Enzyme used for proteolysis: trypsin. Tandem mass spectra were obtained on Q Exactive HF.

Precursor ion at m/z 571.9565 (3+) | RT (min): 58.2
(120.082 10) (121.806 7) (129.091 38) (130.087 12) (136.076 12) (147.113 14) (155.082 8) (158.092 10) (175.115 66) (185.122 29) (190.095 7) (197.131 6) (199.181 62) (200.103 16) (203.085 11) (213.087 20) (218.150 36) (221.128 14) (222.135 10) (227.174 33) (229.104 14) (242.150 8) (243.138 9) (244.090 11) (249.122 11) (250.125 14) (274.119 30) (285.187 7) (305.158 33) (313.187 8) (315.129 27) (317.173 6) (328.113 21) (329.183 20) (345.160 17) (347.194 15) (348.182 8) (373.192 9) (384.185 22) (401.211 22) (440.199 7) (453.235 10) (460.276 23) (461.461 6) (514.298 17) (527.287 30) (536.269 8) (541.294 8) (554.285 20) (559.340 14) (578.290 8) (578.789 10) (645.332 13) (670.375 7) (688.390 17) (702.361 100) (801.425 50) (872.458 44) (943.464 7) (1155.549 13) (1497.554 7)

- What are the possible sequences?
  #1 LLAGADPDDGTEVIEAK (confidence 99%)

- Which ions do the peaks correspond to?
  y(1)-NH3 = 130.09, y(1) = 147.11, a(2) = 199.18, int(AGA) = 200.10, y(2) = 218.15, b(2) = 227.17, int(LAG) = 242.15, int(GAD) = 244.09, int(LAGA) = 313.19, int(AGAD) = 315.13, int(DPD) = 328.11, y(3)-H2O = 329.18, y(3) = 347.19, y(4) = 460.28, b(6) = 541.29, y(5) = 559.34, y(11)-H2O++ = 578.29, y(11)-H2O++ M+1 = 578.79, y(6)-H2O = 670.38, y(6) = 688.39, y(9)-H2O = 943.46, y(11)-H2O = 1155.55

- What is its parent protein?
  Pneumococcal surface protein A (pspA, A0A0H2UMZ8, Streptococcus pneumoniae), residues 234 to 250.

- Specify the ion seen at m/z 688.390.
  At m/z 688.390: y(6), corresponding to the last 6 residues (EVIEAK), charge 1+.

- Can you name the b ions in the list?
  b2 and b6.

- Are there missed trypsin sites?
  No site was missed.